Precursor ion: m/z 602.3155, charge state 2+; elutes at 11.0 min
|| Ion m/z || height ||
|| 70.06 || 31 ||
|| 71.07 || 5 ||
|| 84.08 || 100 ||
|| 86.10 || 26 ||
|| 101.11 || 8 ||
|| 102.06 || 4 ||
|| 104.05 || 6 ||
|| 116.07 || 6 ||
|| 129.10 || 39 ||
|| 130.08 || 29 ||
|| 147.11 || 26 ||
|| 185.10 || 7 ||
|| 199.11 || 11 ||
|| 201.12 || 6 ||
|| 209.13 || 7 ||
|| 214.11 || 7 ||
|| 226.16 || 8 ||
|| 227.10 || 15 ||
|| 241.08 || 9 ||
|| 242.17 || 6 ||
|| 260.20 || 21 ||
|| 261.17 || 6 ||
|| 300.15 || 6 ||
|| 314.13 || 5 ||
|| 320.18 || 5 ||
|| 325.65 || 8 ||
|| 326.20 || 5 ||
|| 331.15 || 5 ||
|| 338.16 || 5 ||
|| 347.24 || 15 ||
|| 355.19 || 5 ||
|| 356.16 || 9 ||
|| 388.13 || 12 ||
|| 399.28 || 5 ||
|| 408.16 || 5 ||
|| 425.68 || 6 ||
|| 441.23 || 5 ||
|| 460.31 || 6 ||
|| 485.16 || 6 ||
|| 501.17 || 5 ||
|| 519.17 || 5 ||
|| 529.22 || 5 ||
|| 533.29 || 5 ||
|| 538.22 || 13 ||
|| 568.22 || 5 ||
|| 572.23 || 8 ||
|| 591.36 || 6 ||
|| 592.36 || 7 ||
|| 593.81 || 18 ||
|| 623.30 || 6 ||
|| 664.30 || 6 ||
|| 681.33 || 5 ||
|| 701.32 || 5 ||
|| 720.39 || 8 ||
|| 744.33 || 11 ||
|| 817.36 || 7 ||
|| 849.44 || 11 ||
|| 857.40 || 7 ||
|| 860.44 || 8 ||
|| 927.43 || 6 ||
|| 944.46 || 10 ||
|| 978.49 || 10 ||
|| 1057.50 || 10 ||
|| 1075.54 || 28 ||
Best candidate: KPEEEMLSLK
Conf.: 0.99
Modified residues: none
Molecular formula: C52H90N12O18S
Precursor error: -4.3 ppm
Intensity explained: 63%
Cleavages seen: 9 of 9
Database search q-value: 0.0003
Protein's organism: Apis mellifera
Stretches of unproven order: none
Fragment assignments:
m/z 70.06: P immonium
m/z 71.07: P immonium iso1
m/z 84.08: K-NH3 immonium
m/z 86.10: L/I immonium
m/z 102.06: E immonium
m/z 104.05: M immonium
m/z 129.10: y1-H2O
m/z 147.11: y1
m/z 209.13: b2-NH3
m/z 226.16: b2
m/z 260.20: y2
m/z 338.16: b3-NH3
m/z 347.24: y3
m/z 355.19: b3
m/z 388.13: internal EEE
m/z 460.31: y4
m/z 519.17: internal EEEM
m/z 591.36: y5
m/z 593.81: precursor-NH3^2+
m/z 720.39: y6
m/z 744.33: b6
m/z 849.44: y7
m/z 857.40: b7
m/z 927.43: b8-NH3
m/z 944.46: b8
m/z 978.49: y8
m/z 1057.50: b9
m/z 1075.54: y9

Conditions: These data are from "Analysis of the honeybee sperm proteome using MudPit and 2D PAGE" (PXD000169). Organism(s): Apis mellifera. Sample details: material: sperm; time: adult male, 2-3 weeks after emergence; method: MudPIT, strong cation exchange then C18, Agilent QTOF. Protein digestion was performed with trypsin.